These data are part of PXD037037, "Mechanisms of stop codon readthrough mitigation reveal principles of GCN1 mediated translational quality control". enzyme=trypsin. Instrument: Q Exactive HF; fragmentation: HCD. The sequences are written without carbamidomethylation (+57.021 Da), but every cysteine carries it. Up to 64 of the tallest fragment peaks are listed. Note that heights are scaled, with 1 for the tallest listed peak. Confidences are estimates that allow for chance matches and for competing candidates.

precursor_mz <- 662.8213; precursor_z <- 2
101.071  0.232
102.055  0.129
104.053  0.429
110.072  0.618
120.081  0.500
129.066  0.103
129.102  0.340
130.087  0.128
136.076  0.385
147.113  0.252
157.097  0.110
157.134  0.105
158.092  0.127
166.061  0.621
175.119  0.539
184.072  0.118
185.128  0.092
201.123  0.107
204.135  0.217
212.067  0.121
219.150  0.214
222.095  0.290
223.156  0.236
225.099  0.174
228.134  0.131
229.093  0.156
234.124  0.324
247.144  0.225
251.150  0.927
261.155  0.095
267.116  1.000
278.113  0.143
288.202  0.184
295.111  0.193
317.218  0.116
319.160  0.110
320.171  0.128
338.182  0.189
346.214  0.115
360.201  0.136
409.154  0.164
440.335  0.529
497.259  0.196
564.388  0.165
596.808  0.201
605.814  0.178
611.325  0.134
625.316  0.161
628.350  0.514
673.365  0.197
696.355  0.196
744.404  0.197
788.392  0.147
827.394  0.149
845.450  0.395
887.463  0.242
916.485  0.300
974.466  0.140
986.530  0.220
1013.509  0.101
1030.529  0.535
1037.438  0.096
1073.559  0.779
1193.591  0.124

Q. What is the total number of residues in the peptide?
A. 11 residues.

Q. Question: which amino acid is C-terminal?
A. Arginine, written R.

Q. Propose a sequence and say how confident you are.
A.
1) MYNATNNELVR: 0.98

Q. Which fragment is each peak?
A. 175.119: y1, 744.404: y6, 845.450: y7, 916.485: y8, 1030.529: y9, 1193.591: y10, 295.111: b2, 409.154: b3, 158.092: y1-NH3, 1013.509: y9-NH3, 267.116: a2, 102.055: Imm-E, 104.053: Imm-M, 136.076: Imm-Y

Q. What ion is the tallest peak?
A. The signal at m/z 267.116 corresponds to a2, namely the first 2 residues (MY), charge 1+, minus CO.

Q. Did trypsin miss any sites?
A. Zero.

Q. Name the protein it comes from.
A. Small ribosomal subunit protein eS8 (rps-8, P48156, Caenorhabditis elegans), residues 82 to 92.

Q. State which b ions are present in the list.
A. b2 and b3.